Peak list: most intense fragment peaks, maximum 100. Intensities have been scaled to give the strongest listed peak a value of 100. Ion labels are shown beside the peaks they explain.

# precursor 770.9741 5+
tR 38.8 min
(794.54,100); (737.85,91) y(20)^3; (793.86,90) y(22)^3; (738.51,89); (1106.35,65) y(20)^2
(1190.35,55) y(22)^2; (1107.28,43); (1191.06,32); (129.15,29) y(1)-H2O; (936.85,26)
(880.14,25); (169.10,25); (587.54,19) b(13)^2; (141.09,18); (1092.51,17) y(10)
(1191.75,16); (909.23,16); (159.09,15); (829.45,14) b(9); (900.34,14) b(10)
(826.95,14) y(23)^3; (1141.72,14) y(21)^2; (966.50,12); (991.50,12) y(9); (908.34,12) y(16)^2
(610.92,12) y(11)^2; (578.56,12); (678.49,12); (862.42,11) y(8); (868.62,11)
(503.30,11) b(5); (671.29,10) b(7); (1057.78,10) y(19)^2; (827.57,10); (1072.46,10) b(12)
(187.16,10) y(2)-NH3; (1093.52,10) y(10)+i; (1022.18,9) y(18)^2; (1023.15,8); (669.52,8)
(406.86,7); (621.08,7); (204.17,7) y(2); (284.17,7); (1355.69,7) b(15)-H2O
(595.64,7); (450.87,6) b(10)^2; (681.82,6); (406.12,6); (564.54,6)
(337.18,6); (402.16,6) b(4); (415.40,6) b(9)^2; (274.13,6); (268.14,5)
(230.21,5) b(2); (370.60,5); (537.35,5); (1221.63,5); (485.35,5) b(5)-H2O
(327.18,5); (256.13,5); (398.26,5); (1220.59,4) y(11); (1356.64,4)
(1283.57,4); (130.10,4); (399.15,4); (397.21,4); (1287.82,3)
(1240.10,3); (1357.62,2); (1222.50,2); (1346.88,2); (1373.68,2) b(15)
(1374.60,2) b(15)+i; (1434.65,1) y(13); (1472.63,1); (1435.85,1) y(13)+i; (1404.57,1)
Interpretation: TKGDTPASAAGDTLSVPAPAVQHEDTIKTECPNTNEGK 99%
PTMs: none
Molecular formula: C160H260N46O62S

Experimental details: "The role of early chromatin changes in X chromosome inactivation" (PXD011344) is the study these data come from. Biological source: Mus musculus. Experimental condition: strain: TX1072 female embryonic stem cell line or derived clone; material: embryonic stem cell nuclear extract; extract: anti-FLAG immunoprecipitation, on-bead digest. Digestion enzyme: trypsin. The peptide ions were fragmented by HCD; the mass spectrometer was Orbitrap Fusion. Fragment masses are of low resolution, good to about 0.5 m/z.